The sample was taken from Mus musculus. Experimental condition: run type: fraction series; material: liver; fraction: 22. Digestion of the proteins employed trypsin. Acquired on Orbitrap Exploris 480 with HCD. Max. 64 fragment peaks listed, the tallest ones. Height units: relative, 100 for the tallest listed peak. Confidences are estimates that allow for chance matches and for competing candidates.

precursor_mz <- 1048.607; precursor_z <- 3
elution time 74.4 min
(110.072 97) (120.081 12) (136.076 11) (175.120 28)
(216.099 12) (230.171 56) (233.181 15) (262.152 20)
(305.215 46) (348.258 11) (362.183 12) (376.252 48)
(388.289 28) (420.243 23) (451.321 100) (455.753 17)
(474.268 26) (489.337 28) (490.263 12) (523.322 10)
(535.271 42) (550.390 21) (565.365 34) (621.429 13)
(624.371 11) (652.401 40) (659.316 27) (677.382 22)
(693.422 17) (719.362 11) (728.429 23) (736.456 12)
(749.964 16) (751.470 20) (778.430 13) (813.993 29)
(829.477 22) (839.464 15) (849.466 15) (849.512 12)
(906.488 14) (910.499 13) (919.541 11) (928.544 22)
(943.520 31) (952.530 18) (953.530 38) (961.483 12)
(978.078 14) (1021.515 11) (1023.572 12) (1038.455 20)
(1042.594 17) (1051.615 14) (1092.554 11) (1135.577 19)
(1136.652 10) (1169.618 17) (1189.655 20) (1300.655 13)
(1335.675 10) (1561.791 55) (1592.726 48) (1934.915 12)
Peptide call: (+304.21)-ALYVSDK(+304.21)LQAGTVFVNTYNK(+304.21) (0.99)
Calculated monoisotopic mass: 3142.7848 Da | Intensity explained: 43% | Backbone bonds with an ion: 17 of 19 | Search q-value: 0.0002 | Residues whose order the peaks leave open: S5-D6, G11-T12
Assigned peaks: 451.321 [y1] | 565.365 [y2] | 728.429 [y3] | 829.477 [y4] | 943.520 [y5] | 1042.594 [y6] | 1189.655 [y7] | 376.252 [b1] | 489.337 [b2] | 652.401 [b3] | 751.470 [b4] | 953.530 [b6] | 693.422 [b7^2+] | 749.964 [b8^2+] | 813.993 [b9^2+] | 849.512 [b10^2+] | 928.544 [b12^2+] | 978.078 [b13^2+] | 1051.615 [b14^2+] | 919.541 [b12-H2O^2+] | 348.258 [a1] | 120.081 [imm(F)] | 136.076 [imm(Y)] | 305.215 [whole tag]